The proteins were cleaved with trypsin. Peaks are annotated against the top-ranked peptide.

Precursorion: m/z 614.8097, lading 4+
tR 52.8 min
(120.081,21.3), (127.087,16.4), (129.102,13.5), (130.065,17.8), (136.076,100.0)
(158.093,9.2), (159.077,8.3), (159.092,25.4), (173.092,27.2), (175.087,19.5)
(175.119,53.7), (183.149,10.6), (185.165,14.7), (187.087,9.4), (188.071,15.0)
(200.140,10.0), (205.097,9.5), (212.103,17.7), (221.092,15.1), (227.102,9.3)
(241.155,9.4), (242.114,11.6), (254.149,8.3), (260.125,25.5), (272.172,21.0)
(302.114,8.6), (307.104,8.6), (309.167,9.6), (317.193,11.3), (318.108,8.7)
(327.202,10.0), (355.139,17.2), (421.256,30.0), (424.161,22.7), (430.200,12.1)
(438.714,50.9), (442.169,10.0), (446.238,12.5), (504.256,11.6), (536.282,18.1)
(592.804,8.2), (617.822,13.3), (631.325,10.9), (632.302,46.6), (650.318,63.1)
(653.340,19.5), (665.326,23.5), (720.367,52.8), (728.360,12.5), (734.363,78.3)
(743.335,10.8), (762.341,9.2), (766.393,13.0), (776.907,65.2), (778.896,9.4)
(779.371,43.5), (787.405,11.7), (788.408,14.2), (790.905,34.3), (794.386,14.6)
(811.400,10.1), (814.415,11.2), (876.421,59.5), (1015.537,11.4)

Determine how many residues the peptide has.
22 amino acid residues.

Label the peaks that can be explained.
  175.119 y1 +R
  421.256 y3 +FV
  536.282 y4 +D
  665.326 y5 +E
  779.371 y6 +N
  876.421 y7 +P
  438.714 y7(2+)
  778.896 y14(2+)
  814.415 y15(2+) +A
  728.360 b6
  592.804 b11(2+)
  650.318 b12(2+) +D
  734.363 b14(2+) +PA
  790.905 b15(2+) +L
  158.093 y1-17
  762.341 y6-17
  430.200 y7-17(2+)
  811.400 b7-18
  173.092 int. TA
  212.103 int. PN
  120.081 imm. F

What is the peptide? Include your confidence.
AREEELTAAGRDPALPNEDFVR, probability 99%

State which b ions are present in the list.
b6, b11, b12, b14 and b15.

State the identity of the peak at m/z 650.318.
m/z 650.318: b12(2+), the first 12 residues (AREEELTAAGRD), charge 2+.

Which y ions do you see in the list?
y1, y3, y4, y5, y6, y7, y14 and y15.